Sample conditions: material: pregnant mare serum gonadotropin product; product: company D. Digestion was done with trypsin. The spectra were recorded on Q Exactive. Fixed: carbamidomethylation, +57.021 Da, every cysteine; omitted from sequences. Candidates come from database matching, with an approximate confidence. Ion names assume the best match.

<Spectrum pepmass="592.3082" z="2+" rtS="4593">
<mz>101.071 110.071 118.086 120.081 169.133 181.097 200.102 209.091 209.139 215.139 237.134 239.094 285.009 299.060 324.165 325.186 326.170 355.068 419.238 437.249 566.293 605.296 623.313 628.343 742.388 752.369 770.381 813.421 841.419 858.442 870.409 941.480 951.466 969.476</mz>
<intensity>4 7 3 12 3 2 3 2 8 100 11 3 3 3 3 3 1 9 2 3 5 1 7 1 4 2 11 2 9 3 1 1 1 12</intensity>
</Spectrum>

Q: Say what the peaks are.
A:
118.086,y1
215.139,y2
237.134,b2
324.165,b3
437.249,b4
566.293,b5
623.313,b6
770.381,b7
841.419,b8
969.476,b9
325.186,y3-H2O
326.170,y3-NH3
419.238,b4-H2O
752.369,b7-H2O
951.466,b9-H2O
209.139,a2
742.388,a7
813.421,a8
941.480,a9
200.102,int AQ
101.071,imm(Q)
110.071,imm(H)
120.081,imm(F)

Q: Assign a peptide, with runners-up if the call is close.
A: HVSLEGFAQPV (99%)